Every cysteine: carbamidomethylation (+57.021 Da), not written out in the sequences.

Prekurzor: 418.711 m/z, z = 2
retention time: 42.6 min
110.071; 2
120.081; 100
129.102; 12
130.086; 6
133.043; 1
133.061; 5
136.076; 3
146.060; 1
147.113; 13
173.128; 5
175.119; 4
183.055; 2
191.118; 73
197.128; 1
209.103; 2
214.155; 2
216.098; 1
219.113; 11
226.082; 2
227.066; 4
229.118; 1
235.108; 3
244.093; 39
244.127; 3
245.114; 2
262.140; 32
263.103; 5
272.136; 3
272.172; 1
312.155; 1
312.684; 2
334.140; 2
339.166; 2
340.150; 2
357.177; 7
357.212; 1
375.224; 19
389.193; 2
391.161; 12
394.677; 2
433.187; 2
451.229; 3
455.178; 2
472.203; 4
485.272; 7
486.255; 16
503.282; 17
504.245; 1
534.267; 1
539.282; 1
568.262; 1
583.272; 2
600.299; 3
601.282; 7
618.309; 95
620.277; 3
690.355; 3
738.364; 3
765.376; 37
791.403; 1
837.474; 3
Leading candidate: AFDQIDK
Probability correct: 0.99
Alternatives: none
PTMs: none
Matched intensity: 87%
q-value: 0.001
Neutral mass: 835.407 Da
Peptide ends: one end was not made by the enzyme
Fragment matches: imm F (120.08); y5 (618.31); a2 (191.12); int(DQ) (244.09); y6 (765.38); y2 (262.14); y3 (375.22); y4 (503.28); y4-17 (486.26); y1 (147.11); y1-18 (129.10); int(FDQ) (391.16); b2 (219.11); int(DQI) (357.18); y5-17 (601.28); y4-18 (485.27); y1-17 (130.09); int(FD) (263.10); int(DQID) (472.20); y5-18 (600.30); y2-18 (244.13); int(FD-28) (235.11); b3 (334.14); y2-17 (245.11); int(DQ-28) (216.10); int(ID) (229.12); y3-18 (357.21); int(FDQI) (504.25)

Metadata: enzyme=trypsin. For these measurements the instrument was Orbitrap Exploris 480.